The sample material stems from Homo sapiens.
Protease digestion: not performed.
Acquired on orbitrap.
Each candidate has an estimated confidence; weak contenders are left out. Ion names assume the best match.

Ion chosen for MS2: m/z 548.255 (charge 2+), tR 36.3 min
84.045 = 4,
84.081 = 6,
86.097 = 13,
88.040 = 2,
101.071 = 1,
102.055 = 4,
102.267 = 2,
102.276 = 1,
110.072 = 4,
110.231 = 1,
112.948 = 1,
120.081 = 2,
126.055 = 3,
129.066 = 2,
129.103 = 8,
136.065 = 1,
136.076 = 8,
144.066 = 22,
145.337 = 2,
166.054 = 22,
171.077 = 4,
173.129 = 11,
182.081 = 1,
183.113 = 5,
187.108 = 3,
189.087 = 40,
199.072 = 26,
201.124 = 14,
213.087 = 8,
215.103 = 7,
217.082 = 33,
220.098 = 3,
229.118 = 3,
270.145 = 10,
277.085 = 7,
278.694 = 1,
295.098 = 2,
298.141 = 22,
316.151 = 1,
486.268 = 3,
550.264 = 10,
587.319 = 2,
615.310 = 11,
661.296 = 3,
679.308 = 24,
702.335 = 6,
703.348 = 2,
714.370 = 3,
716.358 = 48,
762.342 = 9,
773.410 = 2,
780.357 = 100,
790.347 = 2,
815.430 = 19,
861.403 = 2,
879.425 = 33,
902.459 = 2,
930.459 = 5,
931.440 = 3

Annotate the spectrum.
| m/z | ion |
|---|---|
| 166.05 | y1 +M(+15.99) |
| 295.10 | y2 +E |
| 550.26 | y4 +RV |
| 679.31 | y5 +E |
| 780.36 | y6 +T |
| 879.43 | y7 +V |
| 217.08 | b2 +DT |
| 316.15 | b3 +V |
| 930.46 | b8 |
| 277.09 | y2-18 |
| 486.27 | y4-64 |
| 615.31 | y5-64 |
| 661.30 | y5-18 |
| 716.36 | y6-64 |
| 762.34 | y6-18 |
| 815.43 | y7-64 |
| 199.07 | b2-18 |
| 298.14 | b3-18 |
| 88.04 | a1 |
| 189.09 | a2 |
| 902.46 | a8 |
| 173.13 | int TV-28 |
| 183.11 | int TV-18 |
| 201.12 | int TV |
| 229.12 | int VE |
| 84.05 | E-18 immonium |
| 102.06 | E immonium |

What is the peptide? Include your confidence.
DTVTERVEM(+15.99) (0.99)

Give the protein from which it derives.
tRNA (guanine(27)-N(2))-dimethyltransferase (TRMT1L, Q7Z2T5), residues 711 to 719.

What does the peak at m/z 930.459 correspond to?
The identity of the m/z 930.459 peak is b8: the first 8 residues (DTVTERVE), charge 1+.